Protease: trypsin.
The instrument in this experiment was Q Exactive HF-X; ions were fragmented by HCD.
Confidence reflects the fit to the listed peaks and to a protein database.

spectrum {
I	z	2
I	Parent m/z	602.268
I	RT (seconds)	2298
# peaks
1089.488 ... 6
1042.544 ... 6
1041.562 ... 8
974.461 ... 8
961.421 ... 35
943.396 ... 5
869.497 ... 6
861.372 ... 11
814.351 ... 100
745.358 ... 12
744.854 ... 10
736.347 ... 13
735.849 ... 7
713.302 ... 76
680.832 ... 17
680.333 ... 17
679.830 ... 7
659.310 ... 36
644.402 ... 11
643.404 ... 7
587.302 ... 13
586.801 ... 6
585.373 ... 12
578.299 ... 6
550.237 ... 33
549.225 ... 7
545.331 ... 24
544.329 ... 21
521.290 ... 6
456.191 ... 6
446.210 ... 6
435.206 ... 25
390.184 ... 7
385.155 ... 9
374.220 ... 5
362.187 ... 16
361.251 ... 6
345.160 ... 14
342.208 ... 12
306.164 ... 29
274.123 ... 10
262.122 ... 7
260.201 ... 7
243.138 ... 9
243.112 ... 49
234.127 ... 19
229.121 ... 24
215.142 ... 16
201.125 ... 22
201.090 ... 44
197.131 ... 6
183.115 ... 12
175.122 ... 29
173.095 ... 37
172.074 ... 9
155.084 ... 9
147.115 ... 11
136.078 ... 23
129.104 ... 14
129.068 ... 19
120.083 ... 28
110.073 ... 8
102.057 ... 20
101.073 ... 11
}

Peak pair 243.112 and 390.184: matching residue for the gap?
The gap amounts to 147.072; the matching residue is phenylalanine (F) at residue mass 147.068.

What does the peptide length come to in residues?
Length: 10 residues.

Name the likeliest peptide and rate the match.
{"AGNFTYDEMR": "99%"}

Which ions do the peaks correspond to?
a2 at 101.07, E immonium at 102.06, F immonium at 120.08, b2 at 129.07, Y immonium at 136.08, GN internal at 172.07, y1 at 175.12, NF-CO internal at 234.13, b3 at 243.11, NF internal at 262.12, y2 at 306.16, a4 at 362.19, b4 at 390.18, y3 at 435.21, y4 at 550.24, y5 at 713.30, y6 at 814.35, y7 at 961.42

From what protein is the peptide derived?
U32 family peptidase (RAK27_03605, A0AAW9JZH7, Carnobacterium maltaromaticum), residues 44 to 53; number of other genes with the same peptide: 1.